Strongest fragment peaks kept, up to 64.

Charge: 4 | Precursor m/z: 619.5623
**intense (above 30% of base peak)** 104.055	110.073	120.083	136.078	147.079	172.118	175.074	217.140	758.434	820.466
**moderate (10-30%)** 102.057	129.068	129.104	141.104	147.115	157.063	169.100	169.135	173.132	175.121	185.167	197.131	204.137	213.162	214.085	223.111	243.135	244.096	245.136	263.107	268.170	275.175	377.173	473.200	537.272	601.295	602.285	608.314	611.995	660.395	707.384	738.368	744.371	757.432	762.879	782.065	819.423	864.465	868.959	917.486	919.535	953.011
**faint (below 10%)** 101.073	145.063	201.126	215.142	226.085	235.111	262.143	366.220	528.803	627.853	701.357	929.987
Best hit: MLENEMSKEEPTHVLVAFDAGK, probability 99%
Formula: C107H171N27O36S2 | Precursor error: +15.3 ppm | Explained intensity: 55% | Protein match: DNA polymerase I (polA, A0AAW8R8W9) | Taxon: Carnobacterium divergens | Precursor neutral mass: 2474.220 Da
Peak identities: {"147.115": "y1", "204.137": "y2", "275.175": "y3", "537.272": "y5", "608.314": "y6", "707.384": "y7", "820.466": "y8", "919.535": "y9", "528.803": "y10^2", "627.853": "y12^2", "864.465": "y16^2", "929.987": "y17^2", "701.357": "y19^3", "744.371": "y20^3", "782.065": "y21^3", "245.136": "b2", "129.104": "y1-H2O", "217.140": "a2", "101.073": "internal AG-CO", "129.068": "internal AG", "185.167": "internal VL-CO", "213.162": "internal VL", "215.142": "internal LE-CO", "226.085": "internal EN-H2O", "235.111": "internal FD-CO", "243.135": "internal LE", "244.096": "internal EN", "263.107": "internal FD", "102.057": "imm. E", "104.055": "imm. M", "110.073": "imm. H", "120.083": "imm. F"}

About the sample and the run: Conditions of this sample: material: bacterial cells; medium: meat simulation medium; time: exponential growth phase. Protease: trypsin. How were the spectra acquired? On Q Exactive HF-X, using HCD.